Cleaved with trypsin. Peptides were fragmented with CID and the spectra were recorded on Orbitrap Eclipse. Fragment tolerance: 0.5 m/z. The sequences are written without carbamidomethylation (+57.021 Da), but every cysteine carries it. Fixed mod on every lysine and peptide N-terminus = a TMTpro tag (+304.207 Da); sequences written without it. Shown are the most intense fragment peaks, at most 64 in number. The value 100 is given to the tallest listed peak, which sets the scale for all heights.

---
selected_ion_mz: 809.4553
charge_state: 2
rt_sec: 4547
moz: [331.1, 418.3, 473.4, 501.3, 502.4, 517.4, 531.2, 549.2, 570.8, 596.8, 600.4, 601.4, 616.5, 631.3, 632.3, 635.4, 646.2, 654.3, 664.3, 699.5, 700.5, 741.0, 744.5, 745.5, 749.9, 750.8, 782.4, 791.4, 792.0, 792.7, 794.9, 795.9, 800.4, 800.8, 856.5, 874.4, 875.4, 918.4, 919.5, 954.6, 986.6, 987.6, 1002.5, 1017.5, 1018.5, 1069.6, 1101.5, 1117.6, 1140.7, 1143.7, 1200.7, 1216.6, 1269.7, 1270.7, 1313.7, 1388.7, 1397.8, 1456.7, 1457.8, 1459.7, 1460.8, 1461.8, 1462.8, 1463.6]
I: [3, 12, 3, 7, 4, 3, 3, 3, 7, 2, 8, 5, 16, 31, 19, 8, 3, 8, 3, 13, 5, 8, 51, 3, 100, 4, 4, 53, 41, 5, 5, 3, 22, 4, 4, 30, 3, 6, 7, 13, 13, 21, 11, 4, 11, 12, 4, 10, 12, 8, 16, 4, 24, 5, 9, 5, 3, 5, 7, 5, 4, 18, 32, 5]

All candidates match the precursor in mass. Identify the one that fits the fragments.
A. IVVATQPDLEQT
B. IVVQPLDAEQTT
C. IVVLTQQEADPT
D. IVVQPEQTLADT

B
Series b and y, matched ions: 6 for A, 15 for B, 6 for C and 8 for D.

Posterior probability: 0.99
Fragment matches:
b4: 744.5
y8: 874.4
b9: 1269.7
precursor-18^2: 800.4
y11: 1200.7
b3: 616.5
b6: 954.6
b1: 418.3
b8: 1140.7
b7: 1069.6
y9: 1002.5
b9 M+1: 1270.7
y10: 1101.5
y8-18: 856.5
b4 M+1: 745.5
y6: 664.3
y8 M+1: 875.4
b10: 1397.8
y5-18: 531.2
y3-18: 331.1
b2: 517.4
y6-18: 646.2
y5: 549.2